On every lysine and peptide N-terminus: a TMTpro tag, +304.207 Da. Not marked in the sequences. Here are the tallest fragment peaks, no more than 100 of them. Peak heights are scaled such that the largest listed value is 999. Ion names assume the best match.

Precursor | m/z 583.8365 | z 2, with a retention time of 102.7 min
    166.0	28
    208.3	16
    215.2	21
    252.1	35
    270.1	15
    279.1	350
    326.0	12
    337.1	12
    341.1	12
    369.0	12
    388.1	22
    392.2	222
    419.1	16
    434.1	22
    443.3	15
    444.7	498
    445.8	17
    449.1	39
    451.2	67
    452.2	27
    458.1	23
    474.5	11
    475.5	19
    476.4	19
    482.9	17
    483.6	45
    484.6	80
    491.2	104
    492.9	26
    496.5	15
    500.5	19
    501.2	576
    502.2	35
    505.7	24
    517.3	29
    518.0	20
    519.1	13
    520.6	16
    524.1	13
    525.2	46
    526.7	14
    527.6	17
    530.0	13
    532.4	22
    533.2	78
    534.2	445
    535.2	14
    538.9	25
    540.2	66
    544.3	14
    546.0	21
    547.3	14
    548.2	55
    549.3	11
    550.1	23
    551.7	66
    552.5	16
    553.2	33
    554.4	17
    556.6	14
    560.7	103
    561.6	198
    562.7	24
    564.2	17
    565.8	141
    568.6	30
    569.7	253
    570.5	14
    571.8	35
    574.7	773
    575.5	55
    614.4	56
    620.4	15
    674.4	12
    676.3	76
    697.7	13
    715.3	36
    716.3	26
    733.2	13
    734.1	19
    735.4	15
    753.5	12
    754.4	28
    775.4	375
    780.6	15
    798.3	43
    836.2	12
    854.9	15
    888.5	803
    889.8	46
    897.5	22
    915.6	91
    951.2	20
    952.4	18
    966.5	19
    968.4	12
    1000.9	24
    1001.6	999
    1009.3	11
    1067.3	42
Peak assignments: 166.0: y1 | 279.1: y2 | 392.2: y3 | 491.2: y4 | 434.1: b1 | 676.3: b3 | 775.4: b4 | 888.5: b5 | 1001.6: b6 | 715.3: y6-H2O | 574.7: p-H2O++
Matches:
#1 ELEVLLM(ox), very strong
Mods: oxidation on M7; Calculated mass: 1165.6589 Da; Matched intensity: 47%; Bond coverage: 5 of 6; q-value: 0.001; Protein: Large ribosomal subunit protein eL32 (Rpl32, P62911); Protein positions: 84-90; Taxon: Mus musculus; Measured neutral mass: 1165.658 Da; Specificity: one end was not made by the enzyme

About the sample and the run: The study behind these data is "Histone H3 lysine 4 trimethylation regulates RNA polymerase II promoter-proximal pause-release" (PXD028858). Source organism: Mus musculus. Cell lysates immunoprecipitated with anti-RNAPII (8WG16) or IgG, on-bead trypsin/LysC digestion, TMTpro labelling, pooled, high-pH reversed-phase fractionation into 4 fractions plus unfractionated; nanoAcquity LC on Orbitrap Fusion Lumos. Sample details: strain: E14 embryonic stem cells, DPY30-mAID; material: cells; extract: immunoprecipitate; mixed conditions: vehicle (DMSO) 0 h and auxin 8 h; anti-RNA polymerase II and IgG control pull-downs. The protease here was trypsin. The measurements used Orbitrap Fusion Lumos as the mass spectrometer and CID for fragmentation. Expect fragment mass errors of up to 0.5 m/z.